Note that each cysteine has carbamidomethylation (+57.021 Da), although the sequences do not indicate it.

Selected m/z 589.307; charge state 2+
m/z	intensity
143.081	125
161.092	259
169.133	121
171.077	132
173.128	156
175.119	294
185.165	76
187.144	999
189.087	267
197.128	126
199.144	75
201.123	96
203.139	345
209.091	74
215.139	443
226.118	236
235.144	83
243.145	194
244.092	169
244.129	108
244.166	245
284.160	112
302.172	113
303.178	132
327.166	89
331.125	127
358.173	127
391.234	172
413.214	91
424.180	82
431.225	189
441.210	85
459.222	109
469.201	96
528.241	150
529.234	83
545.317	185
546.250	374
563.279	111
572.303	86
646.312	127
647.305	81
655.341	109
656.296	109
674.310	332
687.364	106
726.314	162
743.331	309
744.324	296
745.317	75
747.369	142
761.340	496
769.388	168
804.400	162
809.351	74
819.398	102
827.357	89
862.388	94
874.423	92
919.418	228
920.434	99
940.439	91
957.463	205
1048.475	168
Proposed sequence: STNKDQSITIA 0.99
Elemental formula: C48H84N14O20; Bond coverage: 7 of 10; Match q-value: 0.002
Explained peaks:
mz,ion
161.092,a2+
171.077,b2-H2O+
189.087,b2+
203.139,y2+
284.160,internal SIT-H2O
302.172,internal SIT
331.125,internal DQS
358.173,internal NKD
413.214,b4-H2O+
431.225,b4+
459.222,internal TNKD
528.241,b5-H2O+
546.250,b5+
646.312,a6+
656.296,b6-H2O+
674.310,b6+
743.331,b7-H2O+
761.340,b7+
874.423,b8+
957.463,b9-H2O+

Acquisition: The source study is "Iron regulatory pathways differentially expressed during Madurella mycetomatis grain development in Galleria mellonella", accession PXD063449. The analysed material came from Madurella mycetomatis. Recorded for this sample: strain: MM55; material: mycelia; treatment: iron limitation; time: 7 days; medium: iron-deplete yeast nitrogen base with glucose and glutamine, pH 6.5; extract: SDS lysate, FASP tryptic digest. The protease here was trypsin. The instrument in this experiment was Q Exactive; ions were fragmented by HCD.